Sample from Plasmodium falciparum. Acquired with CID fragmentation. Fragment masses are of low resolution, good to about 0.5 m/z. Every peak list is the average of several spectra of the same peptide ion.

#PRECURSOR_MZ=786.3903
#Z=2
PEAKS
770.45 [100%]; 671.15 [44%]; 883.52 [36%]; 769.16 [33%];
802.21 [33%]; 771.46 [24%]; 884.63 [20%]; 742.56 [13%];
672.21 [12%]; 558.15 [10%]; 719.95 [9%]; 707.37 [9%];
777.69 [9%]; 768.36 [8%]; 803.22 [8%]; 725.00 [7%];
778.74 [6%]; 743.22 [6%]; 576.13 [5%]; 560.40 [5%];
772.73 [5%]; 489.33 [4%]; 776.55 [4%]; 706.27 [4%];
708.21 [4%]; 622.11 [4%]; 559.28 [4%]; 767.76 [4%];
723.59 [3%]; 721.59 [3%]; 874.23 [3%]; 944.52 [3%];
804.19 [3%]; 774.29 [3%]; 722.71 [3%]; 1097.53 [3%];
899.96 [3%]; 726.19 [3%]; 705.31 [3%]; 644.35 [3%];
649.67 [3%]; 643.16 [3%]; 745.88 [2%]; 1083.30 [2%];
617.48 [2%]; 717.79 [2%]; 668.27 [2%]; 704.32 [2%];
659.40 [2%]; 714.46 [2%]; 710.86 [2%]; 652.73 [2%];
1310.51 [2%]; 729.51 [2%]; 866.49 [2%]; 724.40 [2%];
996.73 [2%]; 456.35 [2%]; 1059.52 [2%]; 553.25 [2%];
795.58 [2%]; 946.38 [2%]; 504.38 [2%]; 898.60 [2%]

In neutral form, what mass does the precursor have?
A neutral mass of 1570.766 Da follows from (m/z − 1.00728) × 2.

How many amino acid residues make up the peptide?
14 residues long.

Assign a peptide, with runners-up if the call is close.
C[Pyro-carbamidomethyl]DSETLLPIANISR
P(correct): 99%

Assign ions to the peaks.
489.33 (y4), 558.15 (b5-H2O), 559.28 (b5-H2O M+1), 560.40 (y5), 576.13 (b5), 671.15 (b6-H2O), 672.21 (b6-H2O M+1), 770.45 (y7), 771.46 (y7 M+1), 774.29 (a7), 777.69 (parent-H2O++), 802.21 (b7), 803.22 (b7 M+1), 883.52 (y8), 884.63 (y8 M+1)

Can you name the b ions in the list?
b5 and b7.

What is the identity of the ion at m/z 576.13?
The annotation at m/z 576.13 is b5, which stands for the first 5 residues (CDSET), charge 1+.